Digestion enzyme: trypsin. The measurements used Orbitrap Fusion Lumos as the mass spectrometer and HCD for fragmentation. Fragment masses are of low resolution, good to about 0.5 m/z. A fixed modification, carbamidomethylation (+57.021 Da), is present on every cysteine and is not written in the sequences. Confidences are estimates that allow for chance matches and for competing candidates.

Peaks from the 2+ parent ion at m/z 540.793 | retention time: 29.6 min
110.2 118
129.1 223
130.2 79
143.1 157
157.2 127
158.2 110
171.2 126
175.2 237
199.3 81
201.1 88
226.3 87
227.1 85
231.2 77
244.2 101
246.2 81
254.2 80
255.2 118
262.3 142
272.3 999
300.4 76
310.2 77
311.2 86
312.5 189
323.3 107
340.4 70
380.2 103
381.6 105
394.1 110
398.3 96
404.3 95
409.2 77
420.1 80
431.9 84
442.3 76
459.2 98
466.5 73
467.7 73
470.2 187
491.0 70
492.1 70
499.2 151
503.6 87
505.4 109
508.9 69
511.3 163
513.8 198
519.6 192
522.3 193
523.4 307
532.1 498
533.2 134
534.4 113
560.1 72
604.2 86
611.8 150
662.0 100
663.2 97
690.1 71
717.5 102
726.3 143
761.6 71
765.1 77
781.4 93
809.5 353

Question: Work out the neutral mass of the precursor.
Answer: Taking the proton mass 1.00728 off the m/z and then multiplying by 2 gives 1079.571 Da.

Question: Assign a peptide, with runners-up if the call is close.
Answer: RPSEPLEPR (98%)

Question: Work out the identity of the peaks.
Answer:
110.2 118 ?
129.1 223 a1
130.2 79 ?
143.1 157 ?
157.2 127 y1-H2O
158.2 110 ?
171.2 126 ?
175.2 237 y1
199.3 81 ?
201.1 88 ?
226.3 87 a2
227.1 85 ?
231.2 77 ?
244.2 101 ?
246.2 81 ?
254.2 80 ?
255.2 118 y2-NH3
262.3 142 ?
272.3 999 y2
300.4 76 ?
310.2 77 ?
311.2 86 ?
312.5 189 ?
323.3 107 b3-H2O
340.4 70 ?
380.2 103 ?
381.6 105 ?
394.1 110 ?
398.3 96 ?
404.3 95 ?
409.2 77 ?
420.1 80 ?
431.9 84 ?
442.3 76 a4
459.2 98 ?
466.5 73 ?
467.7 73 ?
470.2 187 b4
491.0 70 ?
492.1 70 ?
499.2 151 ?
503.6 87 ?
505.4 109 ?
508.9 69 ?
511.3 163 ?
513.8 198 ?
519.6 192 ?
522.3 193 ?
523.4 307 ?
532.1 498 parent-H2O 2+
533.2 134 ?
534.4 113 ?
560.1 72 ?
604.2 86 ?
611.8 150 ?
662.0 100 ?
663.2 97 ?
690.1 71 ?
717.5 102 ?
726.3 143 ?
761.6 71 ?
765.1 77 ?
781.4 93 ?
809.5 353 b7

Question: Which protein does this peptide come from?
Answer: Isoform 2 of Protein RUFY3 (Rufy3, Q9D394-2), residues 25 to 33 (shared; other genes: 1).

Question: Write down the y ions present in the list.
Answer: y1 and y2.

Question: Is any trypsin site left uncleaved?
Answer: Missed sites: 0.

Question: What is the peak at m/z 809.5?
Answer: m/z 809.5, ion b7, the first 7 residues (RPSEPLE), charge 1+.